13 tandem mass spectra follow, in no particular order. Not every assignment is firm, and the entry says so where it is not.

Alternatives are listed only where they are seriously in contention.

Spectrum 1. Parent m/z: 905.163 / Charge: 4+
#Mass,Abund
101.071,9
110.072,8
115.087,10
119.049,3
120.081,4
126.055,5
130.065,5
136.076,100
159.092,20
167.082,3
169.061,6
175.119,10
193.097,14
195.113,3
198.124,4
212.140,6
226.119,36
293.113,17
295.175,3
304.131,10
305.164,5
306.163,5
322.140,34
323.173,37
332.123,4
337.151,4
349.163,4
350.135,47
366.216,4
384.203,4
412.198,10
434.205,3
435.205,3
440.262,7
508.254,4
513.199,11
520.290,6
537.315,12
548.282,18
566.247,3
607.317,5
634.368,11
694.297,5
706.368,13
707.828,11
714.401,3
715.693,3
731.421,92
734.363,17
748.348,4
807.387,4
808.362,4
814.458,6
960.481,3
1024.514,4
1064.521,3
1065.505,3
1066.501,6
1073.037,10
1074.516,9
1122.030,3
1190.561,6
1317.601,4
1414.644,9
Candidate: [Acetyl]-SGYYEPPQPQWPPAGGQVSGWEHQT[Phospho]PPPPPAR - 0.85; alternatively [Acetyl]-SGYYEPPQPQWPPAGGQVS[Phospho]GWEHQTPPPPPAR - 0.05
Taxon: Neurospora crassa
Annotation under the best match: 136.076 [imm(Y)]; 731.421 [y7]; 350.135 [b3]; 323.173 [internal PPQ]; 226.119 [internal PQ]; 322.140 [a3]; 159.092 [imm(W)]; 548.282 [internal PPQPQ]; 734.363 [internal PPQPQW]; 293.113 [internal YE]; 537.315 [y5]; 634.368 [y6]; 513.199 [b4]; 1073.037 [y21-98^2+]; 412.198 [internal PQW]; 175.119 [y1]; 101.071 [imm(Q)]; 110.072 [imm(H)]; 440.262 [y4]; 520.290 [y5-17]; 814.458 [y8-98]; 169.061 [b2-18]; 198.124 [internal PQ-28]; 508.254 [internal PPAGGQ]; 366.216 [y7^2+]; 332.123 [b3-18]; 748.348 [y21^3+]; 1024.514 [y20-98^2+]; 1122.030 [y21^2+]; 195.113 [internal PP]; 714.401 [y7-17]

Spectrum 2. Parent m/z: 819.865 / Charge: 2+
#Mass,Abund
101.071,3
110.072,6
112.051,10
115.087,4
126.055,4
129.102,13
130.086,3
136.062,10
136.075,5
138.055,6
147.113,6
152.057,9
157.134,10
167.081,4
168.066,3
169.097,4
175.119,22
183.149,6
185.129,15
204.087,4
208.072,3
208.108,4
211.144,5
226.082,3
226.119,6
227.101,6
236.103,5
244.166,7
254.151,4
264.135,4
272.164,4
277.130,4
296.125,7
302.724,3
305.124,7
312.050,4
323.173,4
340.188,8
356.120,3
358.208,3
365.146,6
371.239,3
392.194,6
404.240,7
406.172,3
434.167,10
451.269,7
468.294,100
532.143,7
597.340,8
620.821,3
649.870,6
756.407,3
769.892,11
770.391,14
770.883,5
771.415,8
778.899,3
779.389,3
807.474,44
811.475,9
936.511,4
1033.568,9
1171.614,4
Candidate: LASS[Phospho]S[Phospho]PEPLEPPVR - 0.60; alternatively LAS[Phospho]SS[Phospho]PEPLEPPVR - 0.25; alternatively LAS[Phospho]S[Phospho]SPEPLEPPVR - 0.10
Taxon: Neurospora crassa
Annotation under the best match: 468.294 [y4]; 807.474 [y7]; 175.119 [y1]; 185.129 [b2]; 157.134 [a2]; 1033.568 [y9]; 340.188 [internal EPL]; 597.340 [y5]; 451.269 [y4-17]; 244.166 [a3]; 404.240 [y7^2+]; 227.101 [internal PE]; 183.149 [internal PL-28]; 211.144 [internal PL]; 254.151 [b3-18]; 936.511 [y8]; 272.164 [b3]; 371.239 [y3]

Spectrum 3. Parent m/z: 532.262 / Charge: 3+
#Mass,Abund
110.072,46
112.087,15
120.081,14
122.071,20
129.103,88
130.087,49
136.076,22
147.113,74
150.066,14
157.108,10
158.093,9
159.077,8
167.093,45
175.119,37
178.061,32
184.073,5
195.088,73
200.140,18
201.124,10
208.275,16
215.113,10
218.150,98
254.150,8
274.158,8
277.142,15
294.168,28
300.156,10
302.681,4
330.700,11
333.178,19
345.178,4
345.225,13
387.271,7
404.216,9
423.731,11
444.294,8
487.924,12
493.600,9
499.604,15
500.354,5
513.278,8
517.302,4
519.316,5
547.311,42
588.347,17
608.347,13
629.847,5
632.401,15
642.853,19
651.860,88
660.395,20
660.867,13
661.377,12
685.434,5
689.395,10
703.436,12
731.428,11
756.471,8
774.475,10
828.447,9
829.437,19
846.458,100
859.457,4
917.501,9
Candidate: GHSSRLS[Phospho]TTGSVLGR - 0.50; alternatively GHSS[Phospho]RLSTTGSVLGR - 0.20; alternatively GHSSRLST[Phospho]TGSVLGR - 0.20
Taxon: Neurospora crassa
Annotation under the best match: 651.860 [y13-98^2+]; 195.088 [b2]; 110.072 [imm(H)]; 167.093 [a2]; 175.119 [y1]; 588.347 [y6]; 499.604 [parent-98^3+]; 112.087 [imm(R-17)]; 345.225 [y3]; 608.347 [y12-98^2+]; 157.108 [y1-18]; 689.395 [y7]; 215.113 [y2-17]; 158.093 [y1-17]; 444.294 [y4]; 345.178 [internal TGSV]; 859.457 [y9-98]

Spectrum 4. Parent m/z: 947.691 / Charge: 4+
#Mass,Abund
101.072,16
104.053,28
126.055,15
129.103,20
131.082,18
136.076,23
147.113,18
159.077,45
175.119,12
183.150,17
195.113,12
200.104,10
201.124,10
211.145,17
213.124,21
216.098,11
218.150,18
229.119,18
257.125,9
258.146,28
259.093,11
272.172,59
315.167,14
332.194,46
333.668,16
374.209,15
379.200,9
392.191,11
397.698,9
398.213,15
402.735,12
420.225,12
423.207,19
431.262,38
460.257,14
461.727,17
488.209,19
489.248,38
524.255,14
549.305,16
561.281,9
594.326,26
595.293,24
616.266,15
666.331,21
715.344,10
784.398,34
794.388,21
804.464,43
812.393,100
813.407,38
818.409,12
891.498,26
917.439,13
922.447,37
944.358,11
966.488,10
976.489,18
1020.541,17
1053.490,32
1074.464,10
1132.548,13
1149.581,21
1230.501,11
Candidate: SAVPPPMTAAQQMPPPQS[Phospho]PEMASGAVEESPLYVNAK - 0.60; alternatively SAVPPPMT[Phospho]AAQQMPPPQSPEMASGAVEESPLYVNAK - 0.20; alternatively SAVPPPMTAAQQMPPPQSPEMAS[Phospho]GAVEESPLYVNAK - 0.05
Taxon: Neurospora crassa
Annotation under the best match: 332.194 [y3]; 159.077 [b2]; 804.464 [y7]; 431.262 [y4]; 104.053 [imm(M)]; 258.146 [b3]; 594.326 [y5]; 891.498 [y8]; 595.293 [internal PPPMTA]; 136.076 [imm(Y)]; 1149.581 [y10]; 129.103 [y1-18]; 423.207 [internal PPPM]; 218.150 [y2]; 131.082 [a2]; 147.113 [y1]; 1020.541 [y9]; 101.072 [imm(Q)]; 549.305 [b6]; 374.209 [internal PLY]; 315.167 [y3-17]; 524.255 [internal PPPMT]; 1132.548 [y10-17]; 402.735 [y7^2+]; 420.225 [internal PPPQ]; 216.098 [internal ASG]; 201.124 [y2-17]

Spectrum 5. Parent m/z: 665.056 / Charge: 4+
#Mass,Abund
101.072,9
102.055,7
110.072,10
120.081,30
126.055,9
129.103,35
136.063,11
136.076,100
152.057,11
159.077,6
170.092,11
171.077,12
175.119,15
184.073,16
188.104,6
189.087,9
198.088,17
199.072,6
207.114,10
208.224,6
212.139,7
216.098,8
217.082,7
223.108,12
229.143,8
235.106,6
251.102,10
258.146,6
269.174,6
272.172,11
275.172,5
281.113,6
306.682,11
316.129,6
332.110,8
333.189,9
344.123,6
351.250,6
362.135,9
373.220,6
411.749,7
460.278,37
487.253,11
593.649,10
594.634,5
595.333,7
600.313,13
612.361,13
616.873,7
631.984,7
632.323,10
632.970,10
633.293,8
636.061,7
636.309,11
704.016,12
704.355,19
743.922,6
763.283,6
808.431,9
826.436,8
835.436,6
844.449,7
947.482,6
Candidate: QSYASEDYENEVRS[Phospho]PPLPSRPR - 0.90
Taxon: Neurospora crassa
Annotation: 136.076 [imm(Y)]; 460.278 [y8^2+]; 198.088 [b2-18]; 175.119 [y1]; 612.361 [y5]; 272.172 [y2]; 306.682 [y5^2+]; 101.072 [a1]; 808.431 [y14-98^2+]; 362.135 [b3-17]; 216.098 [b2]; 332.110 [internal SED]; 102.055 [imm(E)]; 595.333 [y5-17]; 411.749 [y7^2+]; 188.104 [a2]; 199.072 [b2-17]; 947.482 [y16-98^2+]; 763.283 [b7-18]; 743.922 [y13-98^2+]

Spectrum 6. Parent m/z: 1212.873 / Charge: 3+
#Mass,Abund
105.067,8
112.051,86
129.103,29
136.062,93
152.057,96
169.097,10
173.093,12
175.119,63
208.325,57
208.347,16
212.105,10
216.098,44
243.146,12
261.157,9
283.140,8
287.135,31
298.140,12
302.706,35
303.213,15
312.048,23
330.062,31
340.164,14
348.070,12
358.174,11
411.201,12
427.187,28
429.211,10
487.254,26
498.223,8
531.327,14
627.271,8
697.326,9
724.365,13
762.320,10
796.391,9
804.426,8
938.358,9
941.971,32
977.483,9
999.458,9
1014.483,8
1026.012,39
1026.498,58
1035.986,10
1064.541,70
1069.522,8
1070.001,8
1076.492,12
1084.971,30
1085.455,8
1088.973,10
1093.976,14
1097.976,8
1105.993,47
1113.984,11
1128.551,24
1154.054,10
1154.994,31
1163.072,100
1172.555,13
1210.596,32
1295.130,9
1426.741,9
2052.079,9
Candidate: SQAAAASGAS[Phospho]S[Phospho]PAPNASPAPASSAYNKPYTGDVEKR - 0.40; alternatively SQAAAAS[Phospho]GASS[Phospho]PAPNASPAPASSAYNKPYTGDVEKR - 0.40; alternatively SQAAAAS[Phospho]GAS[Phospho]SPAPNASPAPASSAYNKPYTGDVEKR - 0.10
Taxon: Neurospora crassa
Annotation under the best match: 1064.541 [y9]; 175.119 [y1]; 216.098 [b2]; 1026.012 [y19^2+]; 1210.596 [y23^2+]; 941.971 [y17^2+]; 287.135 [b3]; 303.213 [y2]; 531.327 [y4]; 340.164 [b4-18]; 411.201 [b5-18]; 358.174 [b4]; 429.211 [b5]; 977.483 [y18^2+]; 697.326 [b9-18]; 283.140 [internal APN]; 627.271 [b8-17]; 804.426 [y7]; 1069.522 [y20^2+]

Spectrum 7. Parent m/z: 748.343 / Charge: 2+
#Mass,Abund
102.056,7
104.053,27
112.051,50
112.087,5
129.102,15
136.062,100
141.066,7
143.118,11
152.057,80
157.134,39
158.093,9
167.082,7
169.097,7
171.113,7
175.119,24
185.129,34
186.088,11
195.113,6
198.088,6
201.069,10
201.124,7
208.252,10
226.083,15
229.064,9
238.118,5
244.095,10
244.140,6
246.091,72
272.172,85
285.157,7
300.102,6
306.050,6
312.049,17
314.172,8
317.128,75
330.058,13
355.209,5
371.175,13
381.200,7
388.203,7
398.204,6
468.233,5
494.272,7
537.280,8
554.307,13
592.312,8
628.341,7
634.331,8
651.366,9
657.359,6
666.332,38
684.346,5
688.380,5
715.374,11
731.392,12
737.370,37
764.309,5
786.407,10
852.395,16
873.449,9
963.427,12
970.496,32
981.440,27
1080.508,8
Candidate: ALENPSASTTAT[Phospho]PR - 0.85; alternatively ALENPSAST[Phospho]TATPR - 0.05
Taxon: Neurospora crassa
Annotation under the best match: 272.172 [y2]; 157.134 [a2]; 185.129 [b2]; 970.496 [y10-98]; 175.119 [y1]; 715.374 [y7-98]; 786.407 [y8-98]; 873.449 [y9-98]; 158.093 [y1-17]; 314.172 [b3]; 102.056 [imm(E)]; 628.341 [y6-98]; 112.087 [imm(R-17)]; 355.209 [y3-98]

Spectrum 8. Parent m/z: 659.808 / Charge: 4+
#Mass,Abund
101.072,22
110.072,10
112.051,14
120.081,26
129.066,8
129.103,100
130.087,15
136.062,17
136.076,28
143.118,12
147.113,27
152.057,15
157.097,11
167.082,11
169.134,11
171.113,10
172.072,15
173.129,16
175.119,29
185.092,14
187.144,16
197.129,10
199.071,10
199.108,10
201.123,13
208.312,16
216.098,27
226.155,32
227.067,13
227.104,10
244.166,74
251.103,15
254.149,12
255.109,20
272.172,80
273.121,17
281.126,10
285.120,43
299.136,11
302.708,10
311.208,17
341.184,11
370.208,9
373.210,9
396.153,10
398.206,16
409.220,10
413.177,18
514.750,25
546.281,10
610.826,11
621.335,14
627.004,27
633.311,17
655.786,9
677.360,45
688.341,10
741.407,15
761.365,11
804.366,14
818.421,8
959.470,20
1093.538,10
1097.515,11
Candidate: GNTLASIASVPSNNPSS[Phospho]PTQSHFSR - 0.85; alternatively anything else - 0.15
Taxon: Neurospora crassa
Annotation: 175.119 [y1]; 120.081 [imm(F)]; 514.750 [y9-98^2+]; 101.072 [imm(Q)]; 959.470 [y8]; 255.109 [b3-18]; 633.311 [y5]; 273.121 [b3]; 172.072 [b2]; 761.365 [y6]; 409.220 [y3]; 546.281 [y4]; 110.072 [imm(H)]; 655.786 [y11^2+]

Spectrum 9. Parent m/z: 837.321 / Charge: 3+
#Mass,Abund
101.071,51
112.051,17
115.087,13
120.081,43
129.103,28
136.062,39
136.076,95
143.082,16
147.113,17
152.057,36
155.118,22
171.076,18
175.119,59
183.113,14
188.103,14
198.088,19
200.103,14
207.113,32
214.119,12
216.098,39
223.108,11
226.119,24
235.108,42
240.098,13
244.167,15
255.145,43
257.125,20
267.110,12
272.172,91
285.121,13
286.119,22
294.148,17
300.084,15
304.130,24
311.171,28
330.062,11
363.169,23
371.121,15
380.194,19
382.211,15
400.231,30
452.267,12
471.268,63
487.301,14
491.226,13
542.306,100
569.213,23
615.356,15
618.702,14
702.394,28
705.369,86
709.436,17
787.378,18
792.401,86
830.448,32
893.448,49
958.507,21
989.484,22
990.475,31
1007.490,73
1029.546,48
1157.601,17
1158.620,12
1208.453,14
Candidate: YAQQS[Phospho]DYDS[Phospho]DAVNTSYAAQPR - 0.45; alternatively YAQQSDY[Phospho]DS[Phospho]DAVNTSYAAQPR - 0.30; alternatively YAQQS[Phospho]DY[Phospho]DSDAVNTSYAAQPR - 0.20
Taxon: Neurospora crassa
Annotation under the best match: 542.306 [y5]; 136.076 [imm(Y)]; 272.172 [y2]; 792.401 [y7]; 705.369 [y6]; 1007.490 [y9]; 471.268 [y4]; 175.119 [y1]; 101.071 [imm(Q)]; 893.448 [y8]; 255.145 [y2-17]; 235.108 [b2]; 216.098 [internal NT]; 207.113 [a2]; 400.231 [y3]; 226.119 [internal QP]; 363.169 [b3]; 989.484 [y9-18]; 257.125 [internal QQ]; 198.088 [internal NT-18]; 143.082 [internal AA]; 200.103 [internal AQ]; 188.103 [internal NT-28]; 115.087 [internal AA-28]; 491.226 [b4]; 214.119 [internal VN]

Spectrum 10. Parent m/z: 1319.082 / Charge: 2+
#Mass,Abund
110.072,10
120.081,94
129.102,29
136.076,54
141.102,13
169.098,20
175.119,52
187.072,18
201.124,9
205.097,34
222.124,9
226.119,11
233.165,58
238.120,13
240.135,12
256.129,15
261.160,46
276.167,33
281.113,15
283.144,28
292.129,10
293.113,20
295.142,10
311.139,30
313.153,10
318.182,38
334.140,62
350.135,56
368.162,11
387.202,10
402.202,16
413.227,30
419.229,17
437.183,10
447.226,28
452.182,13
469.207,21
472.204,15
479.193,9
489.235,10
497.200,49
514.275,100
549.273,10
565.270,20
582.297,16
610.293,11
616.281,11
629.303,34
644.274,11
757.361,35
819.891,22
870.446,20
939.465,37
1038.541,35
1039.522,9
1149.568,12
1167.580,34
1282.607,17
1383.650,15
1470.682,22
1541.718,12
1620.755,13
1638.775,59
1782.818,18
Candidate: IFGEYFGSPASTDEVS[Phospho]LQDTHTR - 0.99
Taxon: Neurospora crassa
Annotation: 514.275 [y4]; 120.081 [imm(F)]; 334.140 [internal FGE]; 1638.775 [y15-98]; 233.165 [a2]; 350.135 [internal GEY]; 136.076 [imm(Y)]; 175.119 [y1]; 261.160 [b2]; 318.182 [b3]; 939.465 [y8-98]; 757.361 [b6]; 1038.541 [y9-98]; 629.303 [y5]; 205.097 [internal FG]; 1167.580 [y10-98]; 276.167 [y2]; 413.227 [y3]; 311.139 [internal YF]; 447.226 [b4]; 283.144 [internal YF-28]; 819.891 [y15-98^2+]; 1470.682 [y13-98]; 169.098 [internal PA]; 293.113 [internal EY]; 870.446 [y7]; 1782.818 [b17-98]; 187.072 [internal GE]; 419.229 [a4]; 1282.607 [y11-98]; 582.297 [a5]; 1383.650 [y12-98]; 472.204 [internal PASTD]; 256.129 [internal SPA]; 238.120 [internal SPA-18]; 141.102 [internal PA-28]; 1541.718 [y14-98]; 610.293 [b5]; 368.162 [internal YFG]; 313.153 [internal GSPA]; 292.129 [internal FGS]; 110.072 [imm(H)]

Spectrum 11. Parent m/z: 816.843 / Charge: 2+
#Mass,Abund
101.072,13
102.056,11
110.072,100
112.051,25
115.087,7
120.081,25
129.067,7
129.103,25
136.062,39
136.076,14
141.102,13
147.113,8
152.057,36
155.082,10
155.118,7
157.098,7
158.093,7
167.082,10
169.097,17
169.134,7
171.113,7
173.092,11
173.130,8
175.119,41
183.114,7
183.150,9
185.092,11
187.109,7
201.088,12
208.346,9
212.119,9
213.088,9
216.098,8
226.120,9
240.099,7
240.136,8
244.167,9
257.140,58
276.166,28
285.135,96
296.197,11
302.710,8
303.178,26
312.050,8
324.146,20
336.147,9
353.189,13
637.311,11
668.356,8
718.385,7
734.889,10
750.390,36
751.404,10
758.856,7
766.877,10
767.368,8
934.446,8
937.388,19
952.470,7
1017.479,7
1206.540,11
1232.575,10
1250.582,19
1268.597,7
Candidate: HFSQTS[Phospho]DLGNYQR - 0.55; alternatively HFS[Phospho]QTSDLGNYQR - 0.25; alternatively HFSQT[Phospho]SDLGNYQR - 0.20
Taxon: Neurospora crassa
Annotation under the best match: 110.072 [imm(H)]; 285.135 [b2]; 257.140 [a2]; 175.119 [y1]; 750.390 [y6]; 303.178 [y2]; 120.081 [imm(F)]; 1250.582 [y11-98]; 136.076 [imm(Y)]; 101.072 [imm(Q)]; 637.311 [y5]; 934.446 [y8-98]; 216.098 [internal SQ]; 171.113 [internal LG]; 158.093 [y1-17]

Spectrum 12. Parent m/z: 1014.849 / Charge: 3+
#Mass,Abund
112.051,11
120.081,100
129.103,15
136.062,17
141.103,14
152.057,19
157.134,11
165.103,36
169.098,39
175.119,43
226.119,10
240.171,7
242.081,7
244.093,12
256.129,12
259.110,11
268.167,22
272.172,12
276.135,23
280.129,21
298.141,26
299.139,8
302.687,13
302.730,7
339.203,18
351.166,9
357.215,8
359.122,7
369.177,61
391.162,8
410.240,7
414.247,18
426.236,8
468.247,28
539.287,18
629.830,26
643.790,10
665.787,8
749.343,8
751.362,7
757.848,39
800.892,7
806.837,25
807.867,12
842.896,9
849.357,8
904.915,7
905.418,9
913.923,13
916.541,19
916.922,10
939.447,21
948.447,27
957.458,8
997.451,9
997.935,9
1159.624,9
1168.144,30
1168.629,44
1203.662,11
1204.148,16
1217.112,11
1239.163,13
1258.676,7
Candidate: [Acetyl]-ASPAVAAPQANGVTTLSRPQS[Phospho]PASVTSAKR - 0.30; alternatively [Acetyl]-ASPAVAAPQANGVTTLSRPQSPASVTS[Phospho]AKR - 0.05; alternatively [Acetyl]-ASPAVAAPQANGVTTLSRPQSPAS[Phospho]VTSAKR - 0.05; alternatively [Acetyl]-ASPAVAAPQANGVTTLS[Phospho]RPQSPASVTSAKR - 0.05; alternatively anything else - 0.55
Annotation under the best match: 369.177 [b4]; 175.119 [y1]; 1168.144 [y23-98^2+]; 468.247 [b5]; 298.141 [b3]; 268.167 [internal PAV]; 280.129 [b3-18]; 539.287 [b6]; 339.203 [internal PAVA]; 1239.163 [y25-98^2+]; 256.129 [internal SPA]; 1217.112 [y23^2+]; 1203.662 [y24-98^2+]; 351.166 [b4-18]; 410.240 [y8^2+]

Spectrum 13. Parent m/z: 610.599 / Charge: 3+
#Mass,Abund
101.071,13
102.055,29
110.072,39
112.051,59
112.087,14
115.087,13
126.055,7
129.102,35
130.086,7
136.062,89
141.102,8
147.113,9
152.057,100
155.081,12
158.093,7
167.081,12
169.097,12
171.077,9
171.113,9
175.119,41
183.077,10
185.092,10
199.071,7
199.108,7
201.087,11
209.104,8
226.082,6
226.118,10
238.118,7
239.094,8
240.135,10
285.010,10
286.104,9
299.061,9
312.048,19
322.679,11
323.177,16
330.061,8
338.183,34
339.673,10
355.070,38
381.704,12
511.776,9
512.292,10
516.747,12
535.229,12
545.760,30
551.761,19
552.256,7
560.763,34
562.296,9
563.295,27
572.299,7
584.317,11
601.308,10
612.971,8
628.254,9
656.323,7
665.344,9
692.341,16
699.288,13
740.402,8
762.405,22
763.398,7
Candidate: AVS[Phospho]SDDAAAEAPTTSSAAK - 0.60; alternatively AVSS[Phospho]DDAAAEAPTTSSAAK - 0.30
Taxon: Neurospora crassa
Annotation under the best match: 129.102 [y1-18]; 102.055 [imm(E)]; 762.405 [y8]; 381.704 [y8^2+]; 240.135 [b3-98]; 665.344 [y7]; 628.254 [b7-98]; 147.113 [y1]; 171.113 [b2]; 130.086 [y1-17]

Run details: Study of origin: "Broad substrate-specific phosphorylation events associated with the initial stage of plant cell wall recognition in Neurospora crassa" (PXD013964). The origin of the sample is Neurospora crassa. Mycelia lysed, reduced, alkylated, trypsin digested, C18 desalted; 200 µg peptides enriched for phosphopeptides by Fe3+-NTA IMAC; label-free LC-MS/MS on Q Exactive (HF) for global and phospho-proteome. Protein digestion was performed with trypsin.